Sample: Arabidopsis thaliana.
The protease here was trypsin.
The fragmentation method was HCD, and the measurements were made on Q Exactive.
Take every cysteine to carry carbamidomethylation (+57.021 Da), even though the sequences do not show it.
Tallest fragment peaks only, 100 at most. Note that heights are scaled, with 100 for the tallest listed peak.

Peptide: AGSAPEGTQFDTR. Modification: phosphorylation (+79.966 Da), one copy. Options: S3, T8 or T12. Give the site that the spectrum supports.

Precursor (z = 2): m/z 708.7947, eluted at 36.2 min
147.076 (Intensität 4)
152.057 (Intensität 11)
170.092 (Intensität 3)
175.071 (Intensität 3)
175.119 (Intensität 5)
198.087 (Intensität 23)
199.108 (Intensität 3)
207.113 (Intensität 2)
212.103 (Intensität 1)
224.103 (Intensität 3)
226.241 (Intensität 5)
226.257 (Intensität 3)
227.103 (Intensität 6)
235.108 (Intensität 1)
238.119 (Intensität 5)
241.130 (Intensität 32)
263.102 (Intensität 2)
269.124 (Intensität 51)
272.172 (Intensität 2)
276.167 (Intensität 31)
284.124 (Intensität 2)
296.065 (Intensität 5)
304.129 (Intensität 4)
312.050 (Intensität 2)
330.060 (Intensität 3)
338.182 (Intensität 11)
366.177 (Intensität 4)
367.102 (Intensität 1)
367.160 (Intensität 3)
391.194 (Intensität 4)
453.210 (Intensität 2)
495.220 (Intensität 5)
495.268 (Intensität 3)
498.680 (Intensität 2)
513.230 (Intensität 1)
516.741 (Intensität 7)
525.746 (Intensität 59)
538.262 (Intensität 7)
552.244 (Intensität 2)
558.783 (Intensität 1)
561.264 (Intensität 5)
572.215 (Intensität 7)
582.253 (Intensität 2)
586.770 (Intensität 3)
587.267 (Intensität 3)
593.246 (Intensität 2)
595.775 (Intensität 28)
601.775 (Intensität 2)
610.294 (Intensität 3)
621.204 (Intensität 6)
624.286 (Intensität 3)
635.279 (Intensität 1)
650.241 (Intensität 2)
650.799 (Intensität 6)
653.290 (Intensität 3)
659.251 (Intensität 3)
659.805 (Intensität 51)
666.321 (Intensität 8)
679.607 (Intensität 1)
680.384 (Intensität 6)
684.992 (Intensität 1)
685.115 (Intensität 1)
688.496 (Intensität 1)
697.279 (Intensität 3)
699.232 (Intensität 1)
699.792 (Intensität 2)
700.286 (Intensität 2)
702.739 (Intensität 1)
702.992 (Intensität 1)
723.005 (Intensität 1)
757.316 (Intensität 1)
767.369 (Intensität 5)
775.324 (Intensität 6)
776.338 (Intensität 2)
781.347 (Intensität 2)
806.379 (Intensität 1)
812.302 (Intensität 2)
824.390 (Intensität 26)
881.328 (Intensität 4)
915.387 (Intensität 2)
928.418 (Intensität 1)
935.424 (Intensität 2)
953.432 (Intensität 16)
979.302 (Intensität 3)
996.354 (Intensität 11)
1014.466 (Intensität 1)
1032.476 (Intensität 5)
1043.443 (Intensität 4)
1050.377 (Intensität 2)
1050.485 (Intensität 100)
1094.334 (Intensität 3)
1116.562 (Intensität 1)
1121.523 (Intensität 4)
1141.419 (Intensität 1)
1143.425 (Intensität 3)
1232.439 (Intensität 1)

The peptide is AGS[Phospho]APEGTQFDTR; the site is S3. y_9^2 at 525.746, y_7 at 824.390 and y_9 at 1050.485 can be matched with the modification on S3, but not with it on T8. There is a fit between y_2 at 276.167, y_9^2 at 525.746 and y_9 at 1050.485 and S3, and none between y_2 at 276.167, y_9^2 at 525.746 and y_9 at 1050.485 and T12.

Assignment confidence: 0.99
What each peak is: y_1 (175.119), b_3-H3PO4 (198.087), int(PE-CO) (199.108), int(PE) (227.103), int(FD-CO) (235.108), int(FD) (263.102), b_4-H3PO4 (269.124), y_2 (276.167), int(PEG) (284.124), b_3 (296.065), b_5-H3PO4 (366.177), b_4 (367.102), y_3 (391.194), b_6-H3PO4 (495.220), int(PEGTQ) (513.230), y_9-H2O^2 (516.741), y_9^2 (525.746), y_4 (538.262), b_7-H3PO4 (552.244), y_10^2 (561.264), y_11-H3PO4^2 (595.775), y_12-H3PO4^2 (624.286), b_8-H3PO4 (653.290), p-H3PO4^2 (659.805), y_5 (666.321), p-H2O^2 (699.792), p-NH3^2 (700.286), y_6 (767.369), b_9-H3PO4 (781.347), y_7-H2O (806.379), y_7 (824.390), b_10-H3PO4 (928.418), y_8-H2O (935.424), y_8 (953.432), y_9-H2O (1032.476), b_11-H3PO4 (1043.443), y_9 (1050.485), y_10 (1121.523), b_11 (1141.419)